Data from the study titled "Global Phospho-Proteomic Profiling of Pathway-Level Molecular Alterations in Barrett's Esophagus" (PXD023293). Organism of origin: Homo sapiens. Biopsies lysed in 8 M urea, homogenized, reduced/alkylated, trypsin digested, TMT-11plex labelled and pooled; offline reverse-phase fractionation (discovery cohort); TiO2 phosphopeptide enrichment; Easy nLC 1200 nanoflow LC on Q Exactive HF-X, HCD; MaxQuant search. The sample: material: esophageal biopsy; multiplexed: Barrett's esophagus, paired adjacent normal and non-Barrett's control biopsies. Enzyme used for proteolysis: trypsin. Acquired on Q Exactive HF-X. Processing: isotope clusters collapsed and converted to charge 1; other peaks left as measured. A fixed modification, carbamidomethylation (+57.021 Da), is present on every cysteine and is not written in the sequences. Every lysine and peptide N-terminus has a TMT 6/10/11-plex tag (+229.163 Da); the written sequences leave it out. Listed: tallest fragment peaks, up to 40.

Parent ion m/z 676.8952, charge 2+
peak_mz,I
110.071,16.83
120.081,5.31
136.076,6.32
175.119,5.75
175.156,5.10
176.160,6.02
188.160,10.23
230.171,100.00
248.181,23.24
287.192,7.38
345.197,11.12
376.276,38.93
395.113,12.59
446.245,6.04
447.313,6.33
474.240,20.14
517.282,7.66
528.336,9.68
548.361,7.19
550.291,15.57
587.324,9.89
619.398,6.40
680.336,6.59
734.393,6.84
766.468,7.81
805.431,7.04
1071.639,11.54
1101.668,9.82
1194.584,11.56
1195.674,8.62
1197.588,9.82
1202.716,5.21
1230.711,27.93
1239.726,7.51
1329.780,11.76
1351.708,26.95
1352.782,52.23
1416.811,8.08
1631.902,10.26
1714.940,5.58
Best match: DEIFATAK
Reliability: 99%
Modifications: only the fixed ones
Formula: C56[13C]8H103N11[15N]2O18
Mass error: +0.4 ppm
Share of listed intensity explained: 50%
Backbone bonds with an ion: 7 of 7
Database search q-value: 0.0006
Protein match: Myosin-11 (MYH11, P35749)
Location: 1669-1676
Taxon: Homo sapiens
Precursor neutral mass: 1351.776 Da
Assigned peaks:
376.276	y(1)
447.313	y(2)
548.361	y(3)
619.398	y(4)
766.468	y(5)
345.197	b(1)
474.240	b(2)
587.324	b(3)
734.393	b(4)
805.431	b(5)
446.245	a(2)
1352.782	prec
120.081	imm(F)
230.171	intact tag